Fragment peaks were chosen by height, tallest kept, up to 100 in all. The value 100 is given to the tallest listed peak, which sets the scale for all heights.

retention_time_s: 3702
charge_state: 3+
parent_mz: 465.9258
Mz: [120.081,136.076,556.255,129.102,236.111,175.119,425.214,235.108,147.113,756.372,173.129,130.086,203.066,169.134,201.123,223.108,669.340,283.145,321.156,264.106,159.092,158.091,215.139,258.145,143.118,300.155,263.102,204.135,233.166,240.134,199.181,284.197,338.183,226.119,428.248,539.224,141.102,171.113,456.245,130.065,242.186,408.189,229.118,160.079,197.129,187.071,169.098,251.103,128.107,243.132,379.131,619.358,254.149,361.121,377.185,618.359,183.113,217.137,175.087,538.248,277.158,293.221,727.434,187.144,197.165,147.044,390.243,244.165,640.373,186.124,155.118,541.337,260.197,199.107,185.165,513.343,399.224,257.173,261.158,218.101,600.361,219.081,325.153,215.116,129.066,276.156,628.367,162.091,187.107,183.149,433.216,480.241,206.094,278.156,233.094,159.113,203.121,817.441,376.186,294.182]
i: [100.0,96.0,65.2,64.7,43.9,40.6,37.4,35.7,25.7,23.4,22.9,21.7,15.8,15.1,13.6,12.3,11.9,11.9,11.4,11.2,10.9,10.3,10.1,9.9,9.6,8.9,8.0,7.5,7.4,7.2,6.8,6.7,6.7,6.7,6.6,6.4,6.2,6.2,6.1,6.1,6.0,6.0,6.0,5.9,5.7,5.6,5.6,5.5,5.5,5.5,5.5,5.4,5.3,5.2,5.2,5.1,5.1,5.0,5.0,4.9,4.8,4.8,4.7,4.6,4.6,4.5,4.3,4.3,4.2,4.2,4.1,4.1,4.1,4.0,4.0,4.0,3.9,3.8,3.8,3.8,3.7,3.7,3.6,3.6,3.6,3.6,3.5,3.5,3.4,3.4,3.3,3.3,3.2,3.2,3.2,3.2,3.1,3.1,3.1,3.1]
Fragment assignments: 175.119: y1, 338.183: y2, 425.214: y3, 556.255: y4, 669.340: y5, 756.372: y6, 242.186: b2, 428.248: b4, 541.337: b5, 727.434: b7, 158.091: y1-17, 321.156: y2-17, 408.189: y3-17, 538.248: y4-18, 539.224: y4-17, 513.343: a5, 300.155: int. EGI, 399.224: int. EGIV, 136.076: imm Y
Call: LKEGIVSIMSYR [very strong]
Mods: none; Elemental formula: C62H106N16O18S; Theoretical neutral mass: 1394.7592 Da; Precursor error: -2.6 ppm; Explained intensity: 33%; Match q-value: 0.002

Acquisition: Digestion enzyme: trypsin. MS instrument: Q Exactive.